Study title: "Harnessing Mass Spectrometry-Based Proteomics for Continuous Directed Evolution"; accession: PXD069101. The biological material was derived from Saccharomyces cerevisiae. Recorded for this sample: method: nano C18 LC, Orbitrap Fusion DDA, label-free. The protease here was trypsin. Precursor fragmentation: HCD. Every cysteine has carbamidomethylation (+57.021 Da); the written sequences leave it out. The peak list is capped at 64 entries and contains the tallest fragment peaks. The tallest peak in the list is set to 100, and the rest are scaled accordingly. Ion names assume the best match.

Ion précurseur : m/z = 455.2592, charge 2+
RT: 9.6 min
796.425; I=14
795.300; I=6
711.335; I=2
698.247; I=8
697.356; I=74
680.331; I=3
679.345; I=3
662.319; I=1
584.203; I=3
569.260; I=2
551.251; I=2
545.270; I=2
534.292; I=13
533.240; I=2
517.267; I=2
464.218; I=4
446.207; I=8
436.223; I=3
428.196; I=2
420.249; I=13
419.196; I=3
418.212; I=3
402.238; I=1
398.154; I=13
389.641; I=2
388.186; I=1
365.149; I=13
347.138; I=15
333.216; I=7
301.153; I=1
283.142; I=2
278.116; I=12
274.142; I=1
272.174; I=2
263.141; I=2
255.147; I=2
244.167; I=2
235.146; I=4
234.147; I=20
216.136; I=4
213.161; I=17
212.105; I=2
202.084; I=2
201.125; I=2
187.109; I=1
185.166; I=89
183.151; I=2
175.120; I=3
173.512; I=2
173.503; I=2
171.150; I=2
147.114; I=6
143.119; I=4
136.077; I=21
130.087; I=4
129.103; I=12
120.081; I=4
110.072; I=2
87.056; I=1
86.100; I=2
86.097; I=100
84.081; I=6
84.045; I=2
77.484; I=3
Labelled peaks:
  84.08 imm K-NH3
  86.10 imm L/I
  87.06 imm N
  129.10 y(1)-H2O
  130.09 y(1)-NH3
  136.08 imm Y
  147.11 y(1)
  185.17 a(2)
  187.11 int(SV)
  202.08 int(NS)
  213.16 b(2)
  216.14 y(2)-H2O
  234.15 y(2)
  235.15 int(VY-CO)
  263.14 int(VY)
  274.14 int(SVS)
  278.12 int(YN)
  283.14 int(NSV-H2O)
  301.15 int(NSV)
  333.22 y(3)
  347.14 int(YNS-H2O)
  365.15 int(YNS)
  388.19 int(NSVS)
  402.24 y(4)-H2O
  420.25 y(4)
  464.22 int(VYNS)
  517.27 y(5)-NH3
  534.29 y(5)
  679.35 y(6)-H2O
  680.33 y(6)-NH3
  697.36 y(6)
  796.43 y(7)
Potential peptides:
1. LVYNSVSK (99%)
Mods: none
Chemical formula: C41H68N10O13
Intensity explained: 83%
Bond coverage: 7 of 7
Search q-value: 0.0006
Species: Saccharomyces cerevisiae
Precursor neutral mass: 908.504 Da